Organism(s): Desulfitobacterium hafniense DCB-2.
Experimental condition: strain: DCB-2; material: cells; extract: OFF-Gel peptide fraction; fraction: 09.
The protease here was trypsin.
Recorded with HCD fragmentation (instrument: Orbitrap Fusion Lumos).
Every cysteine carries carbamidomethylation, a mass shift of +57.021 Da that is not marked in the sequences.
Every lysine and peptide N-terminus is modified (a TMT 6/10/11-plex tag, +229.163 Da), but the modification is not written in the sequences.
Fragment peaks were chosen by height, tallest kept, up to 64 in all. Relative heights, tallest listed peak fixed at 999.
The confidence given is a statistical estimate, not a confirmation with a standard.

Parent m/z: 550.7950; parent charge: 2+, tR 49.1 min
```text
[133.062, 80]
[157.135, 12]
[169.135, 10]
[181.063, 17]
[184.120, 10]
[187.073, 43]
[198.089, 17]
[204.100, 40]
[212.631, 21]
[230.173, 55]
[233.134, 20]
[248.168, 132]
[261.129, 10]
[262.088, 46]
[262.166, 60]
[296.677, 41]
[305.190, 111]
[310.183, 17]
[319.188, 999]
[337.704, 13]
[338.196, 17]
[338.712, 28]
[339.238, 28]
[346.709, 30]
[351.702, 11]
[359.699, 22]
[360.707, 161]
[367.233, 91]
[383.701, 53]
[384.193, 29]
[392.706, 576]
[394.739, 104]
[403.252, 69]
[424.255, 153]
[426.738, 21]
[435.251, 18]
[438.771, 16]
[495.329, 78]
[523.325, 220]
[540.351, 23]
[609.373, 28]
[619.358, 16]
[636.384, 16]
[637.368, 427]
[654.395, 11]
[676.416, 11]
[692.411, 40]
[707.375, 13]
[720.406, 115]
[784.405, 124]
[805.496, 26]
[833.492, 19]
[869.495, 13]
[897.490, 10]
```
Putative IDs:
  HGVNM[Oxidation]LAN	0.99
Intensity explained: 75%
Bond coverage: 7 of 7
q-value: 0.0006
Source protein: 4Fe-4S ferredoxin, iron-sulfur binding (Dhaf_0257, B8G0Q6)
Precursor neutral mass: 1099.575 Da
Termini: one end was not made by the enzyme
Ion assignments: y1 (133.062), y2-NH3 (187.073), y2 (204.100), whole tag (230.173), internal-M[Oxidation]L-CO (233.134), internal-M[Oxidation]L (261.129), internal-NM[Oxidation] (262.088), b4-H2O^2 (310.183), b4^2 (319.188), a1 (339.238), b1 (367.233), b5-H2O^2 (383.701), b5-NH3^2 (384.193), b5^2 (392.706), b2 (424.255), a3 (495.329), b3 (523.325), a4 (609.373), b4-H2O (619.358), b4 (637.368), b5-CH4SO (720.406), b5 (784.405), b6-CH4SO (833.492), a6 (869.495), b6 (897.490)